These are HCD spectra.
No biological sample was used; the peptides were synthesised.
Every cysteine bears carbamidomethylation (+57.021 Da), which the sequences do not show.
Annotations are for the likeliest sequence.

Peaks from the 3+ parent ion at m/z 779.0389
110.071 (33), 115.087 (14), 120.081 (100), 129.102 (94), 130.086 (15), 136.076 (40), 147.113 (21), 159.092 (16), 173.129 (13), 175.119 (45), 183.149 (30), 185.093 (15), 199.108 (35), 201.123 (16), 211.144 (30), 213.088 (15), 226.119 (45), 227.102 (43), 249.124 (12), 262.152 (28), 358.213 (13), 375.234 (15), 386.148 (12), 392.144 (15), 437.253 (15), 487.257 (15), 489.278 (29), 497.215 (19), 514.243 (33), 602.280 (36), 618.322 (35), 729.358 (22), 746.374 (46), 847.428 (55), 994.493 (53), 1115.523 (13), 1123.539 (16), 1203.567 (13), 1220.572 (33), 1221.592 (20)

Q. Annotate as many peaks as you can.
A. 175.119 = y1, 262.152 = y2, 375.234 = y3, 489.278 = y4, 618.322 = y5, 746.374 = y6, 847.428 = y7, 994.493 = y8, 1123.539 = y9, 514.243 = b4, 1115.523 = b9, 358.213 = y3-NH3, 729.358 = y6-NH3, 1203.567 = y10-NH3, 602.280 = y10-NH3 2+, 497.215 = b4-NH3, 173.129 = IS-CO internal, 183.149 = PL-CO internal, 185.093 = DP-CO internal, 199.108 = PE-CO internal, 201.123 = IS internal, 211.144 = PL internal, 213.088 = DP internal, 226.119 = PQ internal, 227.102 = PE internal, 249.124 = FT internal, 386.148 = CPQ internal, 392.144 = FED internal, 487.257 = PLFE internal, 120.081 = F immonium

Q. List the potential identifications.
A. KCPQPLFEDPEFTQENISR
Confidence: very strong
Alternative assignments: nothing close

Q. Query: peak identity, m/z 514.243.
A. It is b4 at m/z 514.243: the first 4 residues (KCPQ), charge 1+.

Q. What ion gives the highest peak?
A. The annotation at m/z 120.081 is F immonium, which stands for the immonium ion of phenylalanine.

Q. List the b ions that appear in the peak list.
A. b4 and b9.